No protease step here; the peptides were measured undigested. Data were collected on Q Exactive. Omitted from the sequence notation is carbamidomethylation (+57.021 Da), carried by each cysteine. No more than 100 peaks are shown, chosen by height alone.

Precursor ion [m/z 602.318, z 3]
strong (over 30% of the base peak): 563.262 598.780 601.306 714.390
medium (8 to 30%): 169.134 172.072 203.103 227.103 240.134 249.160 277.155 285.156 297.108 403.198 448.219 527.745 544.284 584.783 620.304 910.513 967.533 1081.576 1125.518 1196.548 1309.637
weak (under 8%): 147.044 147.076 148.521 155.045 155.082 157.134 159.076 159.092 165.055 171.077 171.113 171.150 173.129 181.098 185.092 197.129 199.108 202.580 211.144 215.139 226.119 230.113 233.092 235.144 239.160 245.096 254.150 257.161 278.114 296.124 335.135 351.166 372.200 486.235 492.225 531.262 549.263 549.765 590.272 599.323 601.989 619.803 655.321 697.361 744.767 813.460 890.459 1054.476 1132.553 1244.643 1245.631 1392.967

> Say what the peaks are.
155.045: b2-NH3, 155.082: y2-H2O, 172.072: b2, 230.113: y3, 254.150: int. GPV, 257.161: a3, 285.156: b3, 335.135: int. YNG, 372.200: int. GGTR, 448.219: b4, 544.284: y6, 697.361: y8-NH3, 714.390: y8, 813.460: y9, 910.513: y10, 967.533: y11, 1081.576: y12, 1244.643: y13

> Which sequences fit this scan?
1. GNIYIYNGPVLGGTRGPG (prob. 99%)

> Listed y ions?
y3, y6, y8, y9, y10, y11, y12 and y13.

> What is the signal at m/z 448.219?
The signal at m/z 448.219 corresponds to b4, namely the first 4 residues (GNIY), charge 1+.

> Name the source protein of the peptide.
Tumor necrosis factor receptor superfamily member 3 (Ltbr, P50284, Mus musculus), residues 351 to 368.